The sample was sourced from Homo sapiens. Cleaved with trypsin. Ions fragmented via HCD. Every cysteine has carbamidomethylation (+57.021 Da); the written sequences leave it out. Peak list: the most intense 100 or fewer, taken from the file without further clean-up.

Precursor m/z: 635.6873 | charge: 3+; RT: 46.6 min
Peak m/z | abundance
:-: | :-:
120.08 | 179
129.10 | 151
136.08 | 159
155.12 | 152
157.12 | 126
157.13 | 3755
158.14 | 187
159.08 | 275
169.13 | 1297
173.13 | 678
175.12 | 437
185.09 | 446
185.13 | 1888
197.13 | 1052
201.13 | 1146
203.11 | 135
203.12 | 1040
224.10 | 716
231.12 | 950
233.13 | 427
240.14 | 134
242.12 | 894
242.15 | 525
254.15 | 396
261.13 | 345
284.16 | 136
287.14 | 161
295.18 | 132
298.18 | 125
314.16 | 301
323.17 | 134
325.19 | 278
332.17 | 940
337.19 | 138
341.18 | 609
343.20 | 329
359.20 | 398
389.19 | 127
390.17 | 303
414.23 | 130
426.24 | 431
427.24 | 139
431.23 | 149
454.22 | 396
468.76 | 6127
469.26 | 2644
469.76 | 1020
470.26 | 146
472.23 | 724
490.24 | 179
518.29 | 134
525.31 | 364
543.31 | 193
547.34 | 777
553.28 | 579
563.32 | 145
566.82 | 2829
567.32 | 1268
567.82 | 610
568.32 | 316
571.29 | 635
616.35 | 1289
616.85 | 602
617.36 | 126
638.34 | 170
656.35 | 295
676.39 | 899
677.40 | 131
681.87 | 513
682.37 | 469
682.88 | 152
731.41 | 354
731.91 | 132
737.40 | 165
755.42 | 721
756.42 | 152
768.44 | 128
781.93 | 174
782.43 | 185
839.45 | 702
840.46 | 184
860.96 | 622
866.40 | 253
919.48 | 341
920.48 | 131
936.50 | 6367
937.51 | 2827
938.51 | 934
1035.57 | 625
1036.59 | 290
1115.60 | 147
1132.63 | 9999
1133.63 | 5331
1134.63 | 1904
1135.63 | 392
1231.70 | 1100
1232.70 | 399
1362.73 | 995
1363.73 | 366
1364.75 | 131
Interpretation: ALGTTVMVPVPYEKMLR (confidence 0.99)
Molecular formula: C86H145N21O23S2; Calculated monoisotopic mass: 1904.0264 Da; Mass error: +7.2 ppm; Intensity explained: 90%; Bond coverage: 13 of 16; Stretches of unproven order: A1-L2, K14-L16
Fragment matches:
| m/z | ion |
|---|---|
| 175.12 | y1 |
| 547.34 | y4 |
| 676.39 | y5 |
| 839.45 | y6 |
| 936.50 | y7 |
| 468.76 | y7²⁺ |
| 1035.57 | y8 |
| 518.29 | y8²⁺ |
| 1132.63 | y9 |
| 566.82 | y9²⁺ |
| 1231.70 | y10 |
| 616.35 | y10²⁺ |
| 1362.73 | y11 |
| 681.87 | y11²⁺ |
| 731.41 | y12²⁺ |
| 781.93 | y13²⁺ |
| 860.96 | y15²⁺ |
| 185.13 | b2 |
| 242.15 | b3 |
| 343.20 | b4 |
| 919.48 | y7-NH3 |
| 1115.60 | y9-NH3 |
| 325.19 | b4-H2O |
| 426.24 | b5-H2O |
| 525.31 | b6-H2O |
| 656.35 | b7-H2O |
| 755.42 | b8-H2O |
| 157.13 | a2 |
| 159.08 | int. GT |
| 169.13 | int. VP-CO |
| 173.13 | int. TV-CO |
| 185.09 | int. TT-H2O |
| 197.13 | int. VP |
| 201.13 | int. TV |
| 203.11 | int. TT |
| 203.12 | int. VM-CO |
| 231.12 | int. VM |
| 233.13 | int. PY-CO |
| 261.13 | int. PY |
| 314.16 | int. TVM-H2O |
| 332.17 | int. TVM |
| 359.20 | int. GTTV |
| 389.19 | int. EKM |
| 390.17 | int. PYE |
| 427.24 | int. VMVP |
| 431.23 | int. TVMV |
| 136.08 | imm. Y |
| 158.14 | a2+i |
| 469.26 | y7²⁺+i |
| 469.76 | y7²⁺+2i |
| 470.26 | y7²⁺+3i |
| 567.32 | y9²⁺+i |
| 567.82 | y9²⁺+2i |
| 568.32 | y9²⁺+3i |
| 616.85 | y10²⁺+i |
| 617.36 | y10²⁺+2i |
| 682.37 | y11²⁺+i |
| 682.88 | y11²⁺+2i |
| 731.91 | y12²⁺+i |
| 756.42 | b8-H2O+i |
| 782.43 | y13²⁺+i |
| 840.46 | y6+i |
| 920.48 | y7-NH3+i |
| 937.51 | y7+i |
| 938.51 | y7+2i |
| 1133.63 | y9+i |
| 1134.63 | y9+2i |
| 1135.63 | y9+3i |
| 1232.70 | y10+i |
| 1363.73 | y11+i |